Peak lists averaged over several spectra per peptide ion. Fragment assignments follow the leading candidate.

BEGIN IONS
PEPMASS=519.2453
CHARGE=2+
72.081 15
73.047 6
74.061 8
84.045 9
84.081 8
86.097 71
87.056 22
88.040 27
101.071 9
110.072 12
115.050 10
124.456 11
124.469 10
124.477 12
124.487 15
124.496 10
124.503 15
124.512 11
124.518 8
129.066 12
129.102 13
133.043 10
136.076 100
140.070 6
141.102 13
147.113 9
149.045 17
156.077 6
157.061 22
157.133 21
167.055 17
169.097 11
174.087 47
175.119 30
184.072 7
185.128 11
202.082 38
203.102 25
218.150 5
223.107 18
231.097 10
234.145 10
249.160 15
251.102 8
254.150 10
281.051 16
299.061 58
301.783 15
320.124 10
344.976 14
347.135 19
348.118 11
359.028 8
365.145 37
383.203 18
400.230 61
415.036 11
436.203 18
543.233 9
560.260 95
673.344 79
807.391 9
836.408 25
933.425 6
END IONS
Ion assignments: y1+ +R = 175.119; y3+ +PQ = 400.230; y4+ +C[Carbamidomethyl] = 560.260; y5+ +I = 673.344; y6+ +Y = 836.408; b2+ +NS = 202.082; b3+ +Y = 365.145; y3-NH3+ = 383.203; y4-NH3+ = 543.233; b2-H2O+ = 184.072; b3-H2O+ = 347.135; b3-NH3+ = 348.118; a1+ = 87.056; a2+ = 174.087; int(SY-CO) = 223.107; int(SY) = 251.102; imm(Q-NH3) = 84.045; imm(L/I) = 86.097; imm(Q) = 101.071; imm(C(cam)) = 133.043; imm(Y) = 136.076
Plausible peptides:
  NSYIC[Carbamidomethyl]PQR, probability 0.99
PTMs: carbamidomethylation on C5
Explained intensity: 56%
Protein match: 23S rRNA (guanine(745)-N(1))-methyltransferase (rlmA, P36999)
Position in protein: 17-24
Protein's organism: Escherichia coli
Residues whose order the peaks leave open: N1-S2, P6-Q7

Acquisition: Species sampled: Escherichia coli. Fragmentation used: HCD.